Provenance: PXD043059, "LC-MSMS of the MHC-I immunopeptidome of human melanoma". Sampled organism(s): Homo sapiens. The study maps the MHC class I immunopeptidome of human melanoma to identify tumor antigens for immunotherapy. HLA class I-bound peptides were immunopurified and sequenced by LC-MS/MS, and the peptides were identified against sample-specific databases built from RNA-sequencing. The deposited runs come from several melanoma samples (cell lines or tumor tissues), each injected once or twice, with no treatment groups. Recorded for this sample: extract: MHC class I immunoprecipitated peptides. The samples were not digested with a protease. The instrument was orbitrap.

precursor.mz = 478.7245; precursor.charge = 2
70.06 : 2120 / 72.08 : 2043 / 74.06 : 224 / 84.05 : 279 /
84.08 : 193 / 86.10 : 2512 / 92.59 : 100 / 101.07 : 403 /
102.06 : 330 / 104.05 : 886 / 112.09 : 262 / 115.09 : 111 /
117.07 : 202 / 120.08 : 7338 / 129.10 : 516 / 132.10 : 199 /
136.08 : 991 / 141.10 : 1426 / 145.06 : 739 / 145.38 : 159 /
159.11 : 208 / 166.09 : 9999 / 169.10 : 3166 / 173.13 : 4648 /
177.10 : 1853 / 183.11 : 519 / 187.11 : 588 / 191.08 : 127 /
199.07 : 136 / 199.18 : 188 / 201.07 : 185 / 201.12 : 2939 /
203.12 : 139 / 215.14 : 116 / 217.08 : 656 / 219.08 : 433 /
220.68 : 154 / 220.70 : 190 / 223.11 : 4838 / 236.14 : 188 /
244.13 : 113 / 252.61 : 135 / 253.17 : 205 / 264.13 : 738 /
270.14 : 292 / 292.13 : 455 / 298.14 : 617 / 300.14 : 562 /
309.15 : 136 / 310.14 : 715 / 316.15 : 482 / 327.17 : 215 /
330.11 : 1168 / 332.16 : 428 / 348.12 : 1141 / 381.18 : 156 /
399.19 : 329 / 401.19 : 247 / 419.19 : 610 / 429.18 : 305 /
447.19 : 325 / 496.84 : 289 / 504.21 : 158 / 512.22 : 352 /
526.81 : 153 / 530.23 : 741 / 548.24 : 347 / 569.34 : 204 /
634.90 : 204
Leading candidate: TVMSEVSGF
Confidence in the match: secure
Next best: none close
Modifications: none | Precursor mass error: +2.5 ppm | Cleavages seen: 7 of 8 | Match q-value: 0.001 | From protein: Bystin (BYSL, Q13895) | Precursor neutral mass: 955.434 Da
Fragment ions: 72.08 -> imm(V), 74.06 -> a_1, 84.05 -> imm(E-H2O), 102.06 -> imm(E), 104.05 -> imm(M), 117.07 -> int(SG-CO), 120.08 -> imm(F), 145.06 -> int(SG), 159.11 -> int(VS-CO), 166.09 -> y_1, 169.10 -> int(VS-H2O), 173.13 -> a_2, 183.11 -> b_2-H2O, 187.11 -> int(VS), 191.08 -> int(MS-CO), 199.07 -> int(SE-H2O), 201.07 -> int(MS-H2O), 201.12 -> b_2, 217.08 -> int(SE), 219.08 -> int(MS), 223.11 -> y_2, 292.13 -> y_3-H2O, 298.14 -> int(SEV-H2O), 310.14 -> y_3, 316.15 -> int(SEV), 330.11 -> int(MSE-H2O), 332.16 -> b_3, 348.12 -> int(MSE), 401.19 -> b_4-H2O, 419.19 -> b_4, 447.19 -> int(VMSE), 530.23 -> b_5-H2O, 548.24 -> b_5